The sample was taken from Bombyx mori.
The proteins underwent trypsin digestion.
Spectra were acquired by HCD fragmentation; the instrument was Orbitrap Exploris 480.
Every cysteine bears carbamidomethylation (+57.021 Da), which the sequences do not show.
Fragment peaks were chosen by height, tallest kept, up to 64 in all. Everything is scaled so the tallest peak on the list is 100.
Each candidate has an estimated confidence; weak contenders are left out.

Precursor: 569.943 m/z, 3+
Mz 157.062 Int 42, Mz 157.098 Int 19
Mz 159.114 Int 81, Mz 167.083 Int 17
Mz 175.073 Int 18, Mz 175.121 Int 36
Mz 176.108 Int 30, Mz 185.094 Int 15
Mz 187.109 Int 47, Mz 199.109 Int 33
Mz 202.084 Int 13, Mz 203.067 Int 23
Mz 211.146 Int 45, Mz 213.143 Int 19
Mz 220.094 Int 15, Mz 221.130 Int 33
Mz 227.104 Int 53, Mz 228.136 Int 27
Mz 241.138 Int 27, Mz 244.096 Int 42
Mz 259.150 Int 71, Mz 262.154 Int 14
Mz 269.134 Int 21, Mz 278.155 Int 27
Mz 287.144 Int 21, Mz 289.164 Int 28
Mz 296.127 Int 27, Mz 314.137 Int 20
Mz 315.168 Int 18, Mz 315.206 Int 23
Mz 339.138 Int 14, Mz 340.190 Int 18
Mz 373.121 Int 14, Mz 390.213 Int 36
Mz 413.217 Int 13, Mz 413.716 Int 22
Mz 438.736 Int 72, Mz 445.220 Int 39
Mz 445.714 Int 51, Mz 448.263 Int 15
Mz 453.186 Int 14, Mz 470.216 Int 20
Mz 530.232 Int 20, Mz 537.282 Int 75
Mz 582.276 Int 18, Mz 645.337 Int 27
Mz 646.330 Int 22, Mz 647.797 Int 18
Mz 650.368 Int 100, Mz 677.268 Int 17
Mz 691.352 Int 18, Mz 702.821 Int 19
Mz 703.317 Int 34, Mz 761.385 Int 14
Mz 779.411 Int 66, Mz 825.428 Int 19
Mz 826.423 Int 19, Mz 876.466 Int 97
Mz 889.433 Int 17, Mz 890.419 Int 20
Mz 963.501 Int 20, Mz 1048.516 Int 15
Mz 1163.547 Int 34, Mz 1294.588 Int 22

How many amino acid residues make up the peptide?
Number of residues: 15.

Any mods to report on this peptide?
Yes. Present: deamidation on N6.

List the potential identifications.
1) VSVQMN(deam)NDKNEGLMK (probable, 95%)

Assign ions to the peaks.
  159.11 a_2
  187.11 b_2
  703.32 y_12-NH3²⁺
  1163.55 y_10
  278.16 y_2
  1294.59 y_11
  702.82 y_12-H2O²⁺
  647.80 y_11²⁺
  582.28 y_10²⁺
  691.35 y_6
  448.26 y_4
  1048.52 y_9

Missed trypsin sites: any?
1 (after K9).